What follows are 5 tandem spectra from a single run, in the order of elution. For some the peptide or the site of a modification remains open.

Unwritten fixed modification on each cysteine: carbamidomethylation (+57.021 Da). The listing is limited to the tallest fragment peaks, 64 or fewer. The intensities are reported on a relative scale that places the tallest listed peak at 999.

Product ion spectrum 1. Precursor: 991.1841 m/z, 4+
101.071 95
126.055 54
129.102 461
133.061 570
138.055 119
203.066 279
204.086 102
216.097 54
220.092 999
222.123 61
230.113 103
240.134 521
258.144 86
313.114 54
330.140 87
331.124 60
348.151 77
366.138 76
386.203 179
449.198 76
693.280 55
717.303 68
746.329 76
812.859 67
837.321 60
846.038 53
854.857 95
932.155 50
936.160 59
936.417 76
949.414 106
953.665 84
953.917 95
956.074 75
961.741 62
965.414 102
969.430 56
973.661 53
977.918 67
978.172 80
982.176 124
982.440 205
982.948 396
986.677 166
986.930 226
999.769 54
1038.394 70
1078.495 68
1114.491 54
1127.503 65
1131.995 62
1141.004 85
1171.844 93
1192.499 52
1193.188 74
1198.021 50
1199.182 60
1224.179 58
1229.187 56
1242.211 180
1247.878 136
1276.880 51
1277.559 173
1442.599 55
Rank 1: EKQSEDTNTESKESDTKNEVN[+0.9840]GTSEDIKSEGDTQSN - tentative; else EKQSEDTNTESKESDTKN[+0.9840]EVNGTSEDIKSEGDTQSN - speculative
Neutral mass: 3960.707 Da
Peak identities (first sequence):
101.071 95 Q immonium
126.055 54 n/a
129.102 461 n/a
133.061 570 y1
138.055 119 n/a
203.066 279 y2-NH3
204.086 102 n/a
216.097 54 int(QS)
220.092 999 y2
222.123 61 n/a
230.113 103 int(TQ)
240.134 521 b2-H2O
258.144 86 b2
313.114 54 n/a
330.140 87 y3-H2O
331.124 60 y3-NH3
348.151 77 y3
366.138 76 n/a
386.203 179 b3
449.198 76 y4
693.280 55 n/a
717.303 68 b6
746.329 76 n/a
812.859 67 n/a
837.321 60 y8
846.038 53 n/a
854.857 95 b15++
932.155 50 n/a
936.160 59 n/a
936.417 76 n/a
949.414 106 n/a
953.665 84 n/a
953.917 95 n/a
956.074 75 n/a
961.741 62 n/a
965.414 102 y9
969.430 56 b17++
973.661 53 n/a
977.918 67 n/a
978.172 80 n/a
982.176 124 n/a
982.440 205 n/a
982.948 396 n/a
986.677 166 p-H2O++++
986.930 226 p-NH3++++
999.769 54 b27+++
1038.394 70 n/a
1078.495 68 y10
1114.491 54 b30+++
1127.503 65 y21++
1131.995 62 b20-NH3++
1141.004 85 n/a
1171.844 93 b32+++
1192.499 52 n/a
1193.188 74 n/a
1198.021 50 b21++
1199.182 60 n/a
1224.179 58 n/a
1229.187 56 n/a
1242.211 180 n/a
1247.878 136 n/a
1276.880 51 n/a
1277.559 173 n/a
1442.599 55 b26++

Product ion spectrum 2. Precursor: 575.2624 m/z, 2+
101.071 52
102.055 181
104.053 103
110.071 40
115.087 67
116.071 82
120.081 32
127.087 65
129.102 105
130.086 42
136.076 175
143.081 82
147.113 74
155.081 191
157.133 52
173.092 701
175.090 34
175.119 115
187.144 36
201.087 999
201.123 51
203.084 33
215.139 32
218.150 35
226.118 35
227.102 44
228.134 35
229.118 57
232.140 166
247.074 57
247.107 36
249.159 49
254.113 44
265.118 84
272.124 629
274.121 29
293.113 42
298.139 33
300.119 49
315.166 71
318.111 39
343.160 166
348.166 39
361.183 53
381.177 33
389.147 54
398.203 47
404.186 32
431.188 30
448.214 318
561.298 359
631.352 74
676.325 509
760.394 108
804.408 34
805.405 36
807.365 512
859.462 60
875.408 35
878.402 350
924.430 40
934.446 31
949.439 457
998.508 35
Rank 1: AEAAMDISEGR - firm
Modifications: none
Error: -2.6 ppm
Bond coverage: 9 of 10
Neutral mass: 1148.510 Da
Peak identities:
101.071 52 n/a
102.055 181 E immonium
104.053 103 M immonium
110.071 40 n/a
115.087 67 int(AA-CO)
116.071 82 n/a
120.081 32 n/a
127.087 65 n/a
129.102 105 n/a
130.086 42 n/a
136.076 175 n/a
143.081 82 int(AA)
147.113 74 n/a
155.081 191 n/a
157.133 52 n/a
173.092 701 a2
175.090 34 int(AM-CO)
175.119 115 y1
187.144 36 n/a
201.087 999 b2
201.123 51 int(IS)
203.084 33 int(AM)
215.139 32 n/a
218.150 35 n/a
226.118 35 n/a
227.102 44 n/a
228.134 35 n/a
229.118 57 int(DI)
232.140 166 y2
247.074 57 int(MD)
247.107 36 n/a
249.159 49 n/a
254.113 44 b3-H2O
265.118 84 n/a
272.124 629 b3
274.121 29 int(AAM)
293.113 42 n/a
298.139 33 n/a
300.119 49 n/a
315.166 71 a4
318.111 39 int(AMD)
343.160 166 b4
348.166 39 n/a
361.183 53 y3
381.177 33 n/a
389.147 54 int(AAMD)
398.203 47 n/a
404.186 32 y7++
431.188 30 y4-NH3
448.214 318 y4
561.298 359 y5
631.352 74 n/a
676.325 509 y6
760.394 108 n/a
804.408 34 n/a
805.405 36 n/a
807.365 512 y7
859.462 60 n/a
875.408 35 n/a
878.402 350 y8
924.430 40 n/a
934.446 31 n/a
949.439 457 y9
998.508 35 n/a

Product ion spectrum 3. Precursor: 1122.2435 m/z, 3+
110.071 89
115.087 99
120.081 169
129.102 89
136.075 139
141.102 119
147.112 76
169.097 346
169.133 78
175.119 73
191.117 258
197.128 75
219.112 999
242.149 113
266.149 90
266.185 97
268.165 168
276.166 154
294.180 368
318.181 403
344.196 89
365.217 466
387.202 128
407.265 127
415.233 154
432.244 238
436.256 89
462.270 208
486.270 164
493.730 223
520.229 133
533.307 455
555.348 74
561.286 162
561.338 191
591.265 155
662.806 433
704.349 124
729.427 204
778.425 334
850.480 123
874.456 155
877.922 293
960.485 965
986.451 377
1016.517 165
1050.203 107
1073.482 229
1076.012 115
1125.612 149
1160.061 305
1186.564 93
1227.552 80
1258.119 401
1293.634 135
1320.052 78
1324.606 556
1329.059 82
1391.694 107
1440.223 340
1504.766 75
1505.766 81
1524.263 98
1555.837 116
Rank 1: AFVPAPPVAPVPAPAPMPPVHPPPPMEDEPTSK - good
Modifications: none
Error: +1.5 ppm
Bond coverage: 15 of 32
Neutral mass: 3363.709 Da
Peak identities:
110.071 89 H immonium
115.087 99 n/a
120.081 169 F immonium
129.102 89 y1-H2O
136.075 139 n/a
141.102 119 int(PA-CO)
147.112 76 y1
169.097 346 int(PA)
169.133 78 int(VP-CO)
175.119 73 n/a
191.117 258 a2
197.128 75 int(VP)
219.112 999 b2
242.149 113 n/a
266.149 90 int(PAP)
266.185 97 n/a
268.165 168 int(VPA)
276.166 154 n/a
294.180 368 int(PPV)
318.181 403 b3
344.196 89 int(FVP)
365.217 466 int(VPAP)
387.202 128 n/a
407.265 127 n/a
415.233 154 b4
432.244 238 y4
436.256 89 n/a
462.270 208 int(PAPPV)
486.270 164 b5
493.730 223 n/a
520.229 133 n/a
533.307 455 int(PAPPVA)
555.348 74 n/a
561.286 162 y5
561.338 191 int(PPVAPV)
591.265 155 n/a
662.806 433 y12++
704.349 124 n/a
729.427 204 n/a
778.425 334 n/a
850.480 123 b9
874.456 155 n/a
877.922 293 y16++
960.485 965 n/a
986.451 377 n/a
1016.517 165 y30+++
1050.203 107 n/a
1073.482 229 n/a
1076.012 115 y20++
1125.612 149 n/a
1160.061 305 y22++
1186.564 93 n/a
1227.552 80 y11
1258.119 401 y24++
1293.634 135 y25++
1320.052 78 n/a
1324.606 556 y12
1329.059 82 n/a
1391.694 107 y27++
1440.223 340 y28++
1504.766 75 n/a
1505.766 81 n/a
1524.263 98 y30++
1555.837 116 n/a

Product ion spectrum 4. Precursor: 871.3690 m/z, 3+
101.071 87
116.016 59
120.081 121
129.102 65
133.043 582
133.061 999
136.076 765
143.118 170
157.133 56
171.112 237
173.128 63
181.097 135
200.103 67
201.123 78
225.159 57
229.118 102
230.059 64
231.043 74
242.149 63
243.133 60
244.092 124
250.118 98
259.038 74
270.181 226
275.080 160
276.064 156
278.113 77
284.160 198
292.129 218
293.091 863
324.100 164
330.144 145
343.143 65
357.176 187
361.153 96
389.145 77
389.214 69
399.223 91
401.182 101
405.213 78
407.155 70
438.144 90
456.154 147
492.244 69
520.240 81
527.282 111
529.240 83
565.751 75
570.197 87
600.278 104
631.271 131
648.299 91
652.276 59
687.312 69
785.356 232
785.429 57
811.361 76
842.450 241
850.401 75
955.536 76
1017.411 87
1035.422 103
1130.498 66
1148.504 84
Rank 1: GIVEQCCTSICSLYQLENYCN via the M+1 peak - good
Modifications: only the fixed ones
Bond coverage: 11 of 20
Neutral mass: 2611.085 Da (M+1 peak)
Peak identities:
101.071 87 Q immonium
116.016 59 n/a
120.081 121 n/a
129.102 65 n/a
133.043 582 C(cam) immonium
133.061 999 y1
136.076 765 Y immonium
143.118 170 a2
157.133 56 n/a
171.112 237 b2
173.128 63 int(SI-CO)
181.097 135 n/a
200.103 67 n/a
201.123 78 int(SI)
225.159 57 n/a
229.118 102 int(VE)
230.059 64 n/a
231.043 74 n/a
242.149 63 int(QL)
243.133 60 int(LE)
244.092 124 int(EN)
250.118 98 int(NY-CO)
259.038 74 n/a
270.181 226 b3
275.080 160 y2-H2O
276.064 156 y2-NH3
278.113 77 int(NY)
284.160 198 n/a
292.129 218 int(YQ)
293.091 863 y2
324.100 164 int(YC)
330.144 145 n/a
343.143 65 int(SIC-H2O)
357.176 187 int(VEQ)
361.153 96 int(SIC)
389.145 77 int(ENY-H2O)
389.214 69 n/a
399.223 91 b4
401.182 101 n/a
405.213 78 int(LYQ)
407.155 70 int(ENY)
438.144 90 y3-H2O
456.154 147 y3
492.244 69 int(SLYQ)
520.240 81 int(LENY)
527.282 111 b5
529.240 83 n/a
565.751 75 n/a
570.197 87 y4
600.278 104 n/a
631.271 131 n/a
648.299 91 n/a
652.276 59 n/a
687.312 69 b6
785.356 232 n/a
785.429 57 n/a
811.361 76 n/a
842.450 241 n/a
850.401 75 n/a
955.536 76 n/a
1017.411 87 b9-H2O
1035.422 103 b9
1130.498 66 b10-H2O
1148.504 84 b10

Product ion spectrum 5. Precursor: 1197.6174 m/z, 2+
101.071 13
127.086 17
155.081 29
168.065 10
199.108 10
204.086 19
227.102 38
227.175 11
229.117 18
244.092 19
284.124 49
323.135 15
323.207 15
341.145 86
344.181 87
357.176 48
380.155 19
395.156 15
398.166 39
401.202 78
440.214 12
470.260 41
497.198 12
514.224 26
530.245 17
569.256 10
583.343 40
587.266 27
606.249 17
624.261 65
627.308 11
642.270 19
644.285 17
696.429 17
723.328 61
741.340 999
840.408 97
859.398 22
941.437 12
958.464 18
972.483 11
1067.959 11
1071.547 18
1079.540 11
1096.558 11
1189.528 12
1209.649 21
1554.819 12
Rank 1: LDQILLN[+0.9840]GNNITMLVPGGEGPEV - fair; else LDQILLNGNN[+0.9840]ITMLVPGGEGPEV - speculative; else LDQILLNGN[+0.9840]NITMLVPGGEGPEV - speculative
Neutral mass: 2393.220 Da
Peak identities (first sequence):
101.071 13 Q immonium
127.086 17 int(PG-CO)
155.081 29 int(PG)
168.065 10 n/a
199.108 10 int(PE-CO)
204.086 19 n/a
227.102 38 int(PE)
227.175 11 int(IL)
229.117 18 b2
244.092 19 int(DQ)
284.124 49 int(EGP)
323.135 15 n/a
323.207 15 n/a
341.145 86 int(PGGE)
344.181 87 y3
357.176 48 b3
380.155 19 n/a
395.156 15 n/a
398.166 39 int(PGGEG)
401.202 78 y4
440.214 12 n/a
470.260 41 b4
497.198 12 n/a
514.224 26 n/a
530.245 17 y5
569.256 10 y6-H2O
583.343 40 b5
587.266 27 y6
606.249 17 n/a
624.261 65 n/a
627.308 11 n/a
642.270 19 n/a
644.285 17 y7
696.429 17 b6
723.328 61 y8-H2O
741.340 999 y8
840.408 97 y9
859.398 22 n/a
941.437 12 n/a
958.464 18 n/a
972.483 11 n/a
1067.959 11 n/a
1071.547 18 n/a
1079.540 11 b10-NH3
1096.558 11 b10
1189.528 12 n/a
1209.649 21 b11
1554.819 12 b14

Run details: The origin of the sample is Homo sapiens. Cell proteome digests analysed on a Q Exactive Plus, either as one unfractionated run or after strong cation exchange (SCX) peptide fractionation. Recorded for this sample: method: strong cation exchange fractionation; extract: strong cation exchange peptide fraction; fraction: SCX fraction 3. Tandem mass spectra were obtained by HCD.